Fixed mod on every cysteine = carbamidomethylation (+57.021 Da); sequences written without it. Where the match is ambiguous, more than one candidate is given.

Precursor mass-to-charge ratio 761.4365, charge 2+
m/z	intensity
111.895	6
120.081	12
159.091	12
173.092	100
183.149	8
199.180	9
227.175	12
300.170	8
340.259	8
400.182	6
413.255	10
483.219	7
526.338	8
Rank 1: LLLWLPSSQTPIPG
Probability correct: 0.70
Labelled peaks:
| m/z | ion |
|---|---|
| 159.091 | immonium W |
| 173.092 | y2 |
| 199.180 | a2 |
| 227.175 | b2 |
| 300.170 | LW internal |
| 340.259 | b3 |
| 400.182 | PSSQ internal |
| 413.255 | LLW internal |
| 526.338 | b4 |

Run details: Taxon: Synechococcus elongatus PCC 7942 = FACHB-805. Recorded for this sample: strain: PCC 7942; material: isolated thylakoid membranes; genotype: wild type; medium: BG11; treatment: growth light (40 µmol photons m-2 s-1); time: 14 days. Proteolysis was carried out with trypsin. Spectra from Q Exactive.